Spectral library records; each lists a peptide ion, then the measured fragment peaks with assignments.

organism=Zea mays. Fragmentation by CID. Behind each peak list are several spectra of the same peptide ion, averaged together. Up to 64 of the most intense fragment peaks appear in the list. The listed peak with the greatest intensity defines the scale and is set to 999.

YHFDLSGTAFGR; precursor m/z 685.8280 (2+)
-----
peak 273.130 / 157 a2+
peak 284.098 / 166
peak 285.098 / 41
peak 285.129 / 58 internal-HF
peak 301.124 / 620 b2+
peak 400.158 / 44 internal-HFD
peak 448.190 / 284 b3+
peak 513.236 / 37 internal-HFDL
peak 551.285 / 45 y5+
peak 563.217 / 201 b4+
peak 574.781 / 38
peak 589.287 / 43
peak 595.285 / 35 y11-H2O++
peak 604.289 / 680 y11++
peak 608.307 / 193 y6+
peak 648.304 / 82 a5+
peak 668.303 / 154
peak 676.300 / 177 b5+
peak 676.814 / 132 p-H2O++
peak 695.338 / 445 y7+
peak 726.404 / 176
peak 752.379 / 68
peak 763.331 / 60 b6+
peak 808.420 / 357 y8+
peak 821.366 / 38
peak 860.391 / 63
peak 923.447 / 600 y9+
peak 930.456 / 94
peak 941.507 / 60
peak 1001.490 / 71
peak 1053.499 / 33
peak 1070.513 / 999 y10+
peak 1124.529 / 33
peak 1148.556 / 69
-----
Conf.: very strong

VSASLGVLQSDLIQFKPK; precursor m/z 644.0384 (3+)
-----
peak 357.204 / 109 internal-SLGV
peak 422.232 / 87
peak 515.277 / 174 b6+
peak 519.319 / 126 y4+
peak 552.312 / 138
peak 585.319 / 110
peak 596.330 / 75 b7-H2O+
peak 622.318 / 222
peak 629.304 / 109
peak 639.823 / 168
peak 647.376 / 268 y5+
peak 658.878 / 205 y11++
peak 659.380 / 221 y11++ isotope
peak 708.906 / 150
peak 720.048 / 159
peak 723.378 / 189
peak 736.919 / 999 y13++
peak 760.463 / 236 y6+
peak 762.481 / 126
peak 793.457 / 756 y14++
peak 816.474 / 129
peak 836.983 / 524 y15++
peak 872.492 / 872 y16++
peak 907.004 / 115 y17-H2O++
peak 916.008 / 505 y17++
peak 988.573 / 311 y8+
peak 991.484 / 89
peak 1075.607 / 257 y9+
peak 1203.649 / 222 y10+
-----
Conf.: very strong